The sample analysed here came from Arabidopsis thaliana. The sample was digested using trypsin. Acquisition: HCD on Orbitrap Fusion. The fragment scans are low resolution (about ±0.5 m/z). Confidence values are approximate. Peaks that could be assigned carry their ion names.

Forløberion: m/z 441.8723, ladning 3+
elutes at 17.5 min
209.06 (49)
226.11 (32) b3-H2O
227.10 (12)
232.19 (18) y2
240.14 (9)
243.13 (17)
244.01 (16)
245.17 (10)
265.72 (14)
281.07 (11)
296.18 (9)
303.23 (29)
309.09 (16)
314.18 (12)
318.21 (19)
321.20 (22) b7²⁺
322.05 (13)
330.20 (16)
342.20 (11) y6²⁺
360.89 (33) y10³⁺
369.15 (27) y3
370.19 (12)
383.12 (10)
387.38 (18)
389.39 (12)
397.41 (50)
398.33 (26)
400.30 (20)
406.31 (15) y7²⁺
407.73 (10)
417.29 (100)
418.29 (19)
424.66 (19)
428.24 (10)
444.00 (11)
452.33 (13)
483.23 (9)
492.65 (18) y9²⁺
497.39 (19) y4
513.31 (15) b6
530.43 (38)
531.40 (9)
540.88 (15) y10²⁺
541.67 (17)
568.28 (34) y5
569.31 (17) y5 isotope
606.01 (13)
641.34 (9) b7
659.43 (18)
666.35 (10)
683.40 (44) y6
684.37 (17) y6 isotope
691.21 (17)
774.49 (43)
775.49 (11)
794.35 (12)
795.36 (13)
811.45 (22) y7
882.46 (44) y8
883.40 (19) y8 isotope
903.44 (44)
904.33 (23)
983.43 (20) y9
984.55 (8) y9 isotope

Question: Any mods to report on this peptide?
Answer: No modification to report.

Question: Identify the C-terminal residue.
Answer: R = arginine.

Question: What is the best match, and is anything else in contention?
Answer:
- GADPTAQDAQHGR - confident, 99%

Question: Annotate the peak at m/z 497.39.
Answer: m/z 497.39 = y4; the last 4 residues (QHGR), charge 1+.

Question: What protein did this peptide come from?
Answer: E3 ubiquitin-protein ligase KEG (KEG, Q9FY48), residues 715 to 727 (shared; other genes: 3).

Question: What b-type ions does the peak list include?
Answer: b6 and b7.